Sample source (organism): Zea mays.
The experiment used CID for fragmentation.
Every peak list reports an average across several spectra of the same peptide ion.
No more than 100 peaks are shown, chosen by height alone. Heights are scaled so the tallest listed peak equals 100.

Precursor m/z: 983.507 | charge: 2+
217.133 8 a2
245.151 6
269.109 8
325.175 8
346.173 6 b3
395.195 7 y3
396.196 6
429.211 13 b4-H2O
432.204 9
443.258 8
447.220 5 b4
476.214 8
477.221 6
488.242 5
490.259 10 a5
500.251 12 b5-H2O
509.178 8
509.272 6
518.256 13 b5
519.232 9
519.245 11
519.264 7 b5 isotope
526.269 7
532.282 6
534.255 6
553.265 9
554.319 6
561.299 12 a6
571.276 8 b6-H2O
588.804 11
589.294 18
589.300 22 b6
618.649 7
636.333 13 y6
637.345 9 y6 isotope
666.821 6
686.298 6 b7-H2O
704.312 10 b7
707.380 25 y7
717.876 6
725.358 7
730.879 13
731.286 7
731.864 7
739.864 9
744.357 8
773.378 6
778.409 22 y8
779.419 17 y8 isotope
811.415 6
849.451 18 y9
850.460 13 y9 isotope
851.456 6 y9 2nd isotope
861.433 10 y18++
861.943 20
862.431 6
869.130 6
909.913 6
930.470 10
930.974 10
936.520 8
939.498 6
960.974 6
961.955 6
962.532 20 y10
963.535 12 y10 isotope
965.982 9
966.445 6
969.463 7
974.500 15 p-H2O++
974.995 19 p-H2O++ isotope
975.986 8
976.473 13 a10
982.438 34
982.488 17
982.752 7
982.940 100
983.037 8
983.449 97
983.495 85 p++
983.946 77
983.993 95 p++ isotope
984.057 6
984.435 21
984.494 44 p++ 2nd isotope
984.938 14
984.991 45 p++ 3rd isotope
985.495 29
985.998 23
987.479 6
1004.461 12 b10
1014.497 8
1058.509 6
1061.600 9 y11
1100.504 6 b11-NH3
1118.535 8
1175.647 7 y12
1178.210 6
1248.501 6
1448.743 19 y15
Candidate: LMTTAAN[+0.9840]SNVLAAAGALGYR (confidence 98%)
Elemental formula: C84H140N24O28S
Explained intensity: 45%
Bond coverage: 14 of 19
Order taken from the database: L1-M2, G15-L17, G18-R20